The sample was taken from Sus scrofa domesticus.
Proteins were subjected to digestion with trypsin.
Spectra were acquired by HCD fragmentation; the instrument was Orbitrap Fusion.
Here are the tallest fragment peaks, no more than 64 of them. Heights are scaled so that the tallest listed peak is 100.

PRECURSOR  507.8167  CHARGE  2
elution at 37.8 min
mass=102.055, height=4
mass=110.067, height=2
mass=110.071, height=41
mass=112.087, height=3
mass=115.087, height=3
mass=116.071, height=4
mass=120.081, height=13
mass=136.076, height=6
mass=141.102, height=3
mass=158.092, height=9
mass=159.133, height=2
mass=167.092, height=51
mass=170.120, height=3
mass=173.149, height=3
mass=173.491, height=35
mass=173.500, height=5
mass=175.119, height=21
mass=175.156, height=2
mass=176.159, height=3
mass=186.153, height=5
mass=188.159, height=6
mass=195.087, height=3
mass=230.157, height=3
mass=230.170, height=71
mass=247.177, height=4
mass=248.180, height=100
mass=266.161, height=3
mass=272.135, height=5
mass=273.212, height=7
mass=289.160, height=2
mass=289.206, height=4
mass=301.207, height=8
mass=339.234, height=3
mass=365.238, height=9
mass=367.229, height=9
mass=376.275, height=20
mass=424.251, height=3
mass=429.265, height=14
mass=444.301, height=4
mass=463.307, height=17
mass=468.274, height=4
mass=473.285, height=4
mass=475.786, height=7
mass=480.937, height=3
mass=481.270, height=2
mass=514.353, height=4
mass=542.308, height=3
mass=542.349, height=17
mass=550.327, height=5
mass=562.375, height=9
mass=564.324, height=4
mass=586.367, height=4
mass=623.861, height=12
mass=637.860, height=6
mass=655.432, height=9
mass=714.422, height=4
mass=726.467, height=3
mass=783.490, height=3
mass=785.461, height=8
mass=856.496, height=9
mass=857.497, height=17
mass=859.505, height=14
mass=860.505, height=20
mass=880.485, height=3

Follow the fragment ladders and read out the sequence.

Since the precursor at m/z 507.8167 has charge 2+, its neutral mass is 1013.619 Da.

y series from the C-terminal end, starting value H2O + H+ (19.018):
y1 175.119: +156.101 = R
y 289.160: +114.041 = possibly N, or G + G
y 473.285: +184.125 = a gap that may be A + L/I (this step gives no order)
y 586.367: +113.082 = L/I
y 714.422: +128.055 = Q
Step from the final y ion to the whole peptide (MH+): 300.20 = A with the terminal +229.16

b ions: N-terminus first, starting mass one proton (1.007):
b1 301.207: +300.200 = A with the terminal +229.16
b2 429.265: +128.058 = Q
b3 542.349: +113.084 = L/I
b4 655.432: +113.083 = L/I
b5 726.467: +71.035 = A
b6 783.490: +57.023 = G
Last b ion to MH+ minus water: 213.13 = a gap that may be G + R, or N + V (this step gives no order)

Between the cleavages of b 783.490 and y 175.119, by the precursor mass: 57.02 = G

Answer: the peptide is (tmt)-AQILAGGR, with calculated mass 1013.618 Da. The steps do not tell L from I, so the letters chosen there are not shown by the ladders.

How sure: almost certain, 99%
Fragment assignments:
  230.170 tag ion
  175.119 y1
  542.349 b3
  429.265 b2
  655.432 b4
  158.092 y1-NH3
  301.207 b1
  273.212 a1
  272.135 y3-NH3
  714.422 y7
  586.367 y6
  473.285 y5
  514.353 a3
  726.467 b5
  783.490 b6
  112.087 Imm-R-NH3
  289.160 y3